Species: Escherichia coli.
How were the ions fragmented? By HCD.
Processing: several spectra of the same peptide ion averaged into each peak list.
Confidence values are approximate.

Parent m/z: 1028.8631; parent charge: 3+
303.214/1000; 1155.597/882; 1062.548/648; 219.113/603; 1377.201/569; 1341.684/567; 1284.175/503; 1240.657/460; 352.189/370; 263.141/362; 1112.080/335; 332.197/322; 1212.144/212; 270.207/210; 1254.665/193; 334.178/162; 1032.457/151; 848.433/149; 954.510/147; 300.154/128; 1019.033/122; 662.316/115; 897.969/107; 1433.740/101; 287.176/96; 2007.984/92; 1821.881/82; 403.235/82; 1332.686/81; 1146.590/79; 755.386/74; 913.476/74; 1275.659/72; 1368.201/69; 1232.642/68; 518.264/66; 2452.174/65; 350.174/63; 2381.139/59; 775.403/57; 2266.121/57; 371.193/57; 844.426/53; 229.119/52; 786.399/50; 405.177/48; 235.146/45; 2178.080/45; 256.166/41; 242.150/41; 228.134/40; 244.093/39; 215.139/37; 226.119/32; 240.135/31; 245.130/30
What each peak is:
219.113,b2
256.166,int. AIA
300.154,int. IAD
303.214,y2
332.197,b3
371.193,int. AIAD
403.235,b4
518.264,b5
662.316,b7
755.386,y14^2
775.403,b8
844.426,b9-H2O
848.433,y16^2
897.969,y17^2
954.510,y18^2
1019.033,y19^2
1062.548,y20^2
1112.080,y21^2
1146.590,y22-H2O^2
1155.597,y22^2
1212.144,y23^2
1240.657,y24^2
1275.659,y25-NH3^2
1284.175,y25^2
1332.686,y26-H2O^2
1341.684,y26^2
1368.201,y27-H2O^2
1377.201,y27^2
1433.740,y28^2
Peptide: FAIADSGLSVSELVSVAWASASTFRGGDKR (firm, 99%)
PTMs: none
Formula: C136H214N38O44
Share of listed intensity explained: 75%
Backbone bonds with an ion: 15 of 29
Protein: Catalase-peroxidase (katG, P13029)
Location: 455-484
Taxon: Escherichia coli